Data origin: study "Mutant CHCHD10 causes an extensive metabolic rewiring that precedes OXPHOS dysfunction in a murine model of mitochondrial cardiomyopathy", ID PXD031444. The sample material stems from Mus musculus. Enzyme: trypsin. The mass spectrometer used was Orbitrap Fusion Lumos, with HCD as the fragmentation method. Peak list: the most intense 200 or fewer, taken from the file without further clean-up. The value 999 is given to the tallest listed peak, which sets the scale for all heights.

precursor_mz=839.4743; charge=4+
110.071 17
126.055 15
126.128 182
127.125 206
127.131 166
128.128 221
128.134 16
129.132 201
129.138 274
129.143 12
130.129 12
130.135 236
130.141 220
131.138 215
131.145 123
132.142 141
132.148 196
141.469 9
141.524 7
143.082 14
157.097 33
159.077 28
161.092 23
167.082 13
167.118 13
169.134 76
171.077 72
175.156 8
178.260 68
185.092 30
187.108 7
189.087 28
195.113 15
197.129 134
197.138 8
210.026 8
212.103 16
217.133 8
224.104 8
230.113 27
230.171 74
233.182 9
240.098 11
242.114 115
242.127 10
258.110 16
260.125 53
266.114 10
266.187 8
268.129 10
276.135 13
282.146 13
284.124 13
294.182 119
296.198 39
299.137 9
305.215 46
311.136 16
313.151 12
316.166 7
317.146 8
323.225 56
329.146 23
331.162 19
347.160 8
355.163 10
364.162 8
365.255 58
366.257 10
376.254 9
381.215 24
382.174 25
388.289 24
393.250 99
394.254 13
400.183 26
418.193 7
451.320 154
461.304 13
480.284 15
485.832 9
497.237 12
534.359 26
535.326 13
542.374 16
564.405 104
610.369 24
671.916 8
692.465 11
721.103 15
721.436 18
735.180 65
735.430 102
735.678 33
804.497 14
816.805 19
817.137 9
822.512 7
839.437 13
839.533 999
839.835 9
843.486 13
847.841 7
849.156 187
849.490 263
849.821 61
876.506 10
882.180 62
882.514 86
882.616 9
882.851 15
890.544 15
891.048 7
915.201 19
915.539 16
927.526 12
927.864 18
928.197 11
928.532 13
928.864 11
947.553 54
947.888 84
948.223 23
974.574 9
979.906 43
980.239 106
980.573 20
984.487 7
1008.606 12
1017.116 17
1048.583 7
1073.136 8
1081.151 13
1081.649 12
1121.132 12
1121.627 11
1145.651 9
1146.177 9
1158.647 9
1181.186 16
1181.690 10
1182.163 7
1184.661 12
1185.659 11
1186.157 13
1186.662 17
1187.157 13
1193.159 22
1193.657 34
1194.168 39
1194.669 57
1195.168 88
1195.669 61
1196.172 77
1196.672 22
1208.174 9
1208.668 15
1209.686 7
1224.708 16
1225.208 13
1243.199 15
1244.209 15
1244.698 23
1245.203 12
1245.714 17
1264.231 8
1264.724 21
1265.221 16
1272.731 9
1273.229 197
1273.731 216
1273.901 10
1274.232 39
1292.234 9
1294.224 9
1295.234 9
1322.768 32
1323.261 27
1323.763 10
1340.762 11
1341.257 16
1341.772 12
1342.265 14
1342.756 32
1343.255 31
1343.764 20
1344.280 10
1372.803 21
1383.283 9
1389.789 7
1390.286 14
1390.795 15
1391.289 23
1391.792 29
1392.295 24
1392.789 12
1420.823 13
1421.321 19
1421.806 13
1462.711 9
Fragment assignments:
- reporter ion, 129.138
- y17^3 M+1, 849.490
- reporter ion, 130.135
- reporter ion, 128.128
- reporter ion, 130.141
- y17^2 M+1, 1273.731
- reporter ion, 131.138
- reporter ion, 127.125
- reporter ion, 129.132
- y17^2, 1273.229
- reporter ion, 132.148
- y17^3, 849.156
- reporter ion, 126.128
- reporter ion, 127.131
- y1, 451.320
- reporter ion, 132.142
- reporter ion, 131.145
- internal-PPV, 294.182
- b3-H2O, 242.114
- y21^3 M+1, 980.239
- internal-PPVV, 393.250
- y18^3 M+1, 882.514
- y20^3 M+1, 947.888
- b2-H2O, 171.077
- y18^3, 882.180
- y17^3 M+2, 849.821
- y20^3, 947.553
- b3, 260.125
- cleaved tag, 305.215
- y21^3, 979.906
- y17^2 M+2, 1274.232
- internal-PVV, 296.198
- y18^2, 1322.768
- b2, 189.087
- internal-SAA, 230.113
- y18^2 M+1, 1323.261
- b5-H2O, 400.183
- internal-SPPV, 381.215
- y20^3 M+2, 948.223
- internal-AEQ, 329.146
- a2, 161.092
- y17-NH3^2, 1264.724
- y21^3 M+2, 980.573
- b4, 331.162
- y19^3, 915.201
- y20^2 M+1, 1421.321
- y16^3, 816.805
- y13^3 M+1, 721.436
- y12^2, 1017.116
- y16^2, 1224.708
- y19^3 M+1, 915.539
- internal-SAA-H2O, 212.103
- internal-AEQ-H2O, 311.136
- reporter ion, 128.134
- y4^2, 542.374
- y15^2, 1181.186
- y17-NH3^2 M+1, 1265.221
- y13^3, 721.103
- y18^3 M+2, 882.851
- y10^2, 890.544
- internal-PVVPS, 480.284
- internal-SPP, 282.146
- y13^2, 1081.151
- internal-PPVV M+1, 394.254
- y16^2 M+1, 1225.208
- y20^2, 1420.823
- reporter ion, 129.143
- reporter ion, 130.129
- y13^2 M+1, 1081.649
- y12-NH3^2, 1008.606
- b6-H2O, 497.237
- b4-H2O, 313.151
- internal-EQP, 355.163
- y15^2 M+1, 1181.690
- y18^2 M+2, 1323.763
- y16^3 M+1, 817.137
- y3^2, 485.832
- internal-SAAS, 317.146
- y17-H2O^2, 1264.231
- y10^2 M+1, 891.048
- b5, 418.193
Hits:
1. TSAASPPVVPSAEQPRPIVEEELSK[TMTpro]K[TMTpro] (99%)
Chemical formula: C136[13C]14H250N34[15N]4O47 | Share of listed intensity explained: 60% | Backbone bonds with an ion: 16 of 25 | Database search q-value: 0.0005 | Measured neutral mass: 3353.868 Da | Residues the ladder does not order: T1-S2, A12-E13, P15-R16, P17-E22, S24-K25